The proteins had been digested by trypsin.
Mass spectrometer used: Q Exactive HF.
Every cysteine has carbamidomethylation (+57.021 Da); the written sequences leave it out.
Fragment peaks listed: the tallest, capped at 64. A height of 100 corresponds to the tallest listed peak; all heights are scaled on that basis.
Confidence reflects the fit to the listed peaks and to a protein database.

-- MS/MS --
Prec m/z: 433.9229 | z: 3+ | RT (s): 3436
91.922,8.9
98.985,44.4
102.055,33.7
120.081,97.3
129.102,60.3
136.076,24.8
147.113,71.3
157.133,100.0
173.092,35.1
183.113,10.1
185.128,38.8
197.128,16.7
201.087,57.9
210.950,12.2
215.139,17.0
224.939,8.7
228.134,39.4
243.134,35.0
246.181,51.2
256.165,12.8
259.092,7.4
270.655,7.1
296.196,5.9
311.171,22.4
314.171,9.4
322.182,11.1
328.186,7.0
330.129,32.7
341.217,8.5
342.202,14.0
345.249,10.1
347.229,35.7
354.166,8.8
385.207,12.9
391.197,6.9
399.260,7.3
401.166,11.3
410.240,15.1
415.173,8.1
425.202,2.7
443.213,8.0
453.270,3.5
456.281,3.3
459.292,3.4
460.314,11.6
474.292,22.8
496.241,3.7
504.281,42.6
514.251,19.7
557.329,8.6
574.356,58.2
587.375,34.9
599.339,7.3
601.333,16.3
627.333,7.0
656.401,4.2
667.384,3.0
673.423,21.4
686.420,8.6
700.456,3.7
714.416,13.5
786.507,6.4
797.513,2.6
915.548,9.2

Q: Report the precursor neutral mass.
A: Take the m/z, subtract 1.00728, multiply what remains by 3, and you get 1298.747 Da.

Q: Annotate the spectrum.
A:
mz,ion
147.113,y1
246.181,y2
347.229,y3
460.314,y4
574.356,y5
673.423,y6
786.507,y7
915.548,y8
410.240,y11 3+
185.128,b2
256.165,b3
385.207,b4
514.251,b5
627.333,b6
129.102,y1-H2O
557.329,y5-NH3
656.401,y6-NH3
496.241,b5-H2O
157.133,a2
599.339,a6
314.171,internal IAE
330.129,internal AEE
342.202,internal ELV
443.213,internal IAEE
102.055,Imm-E

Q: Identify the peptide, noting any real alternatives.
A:
#1 AIAEELVNLTVK [0.99]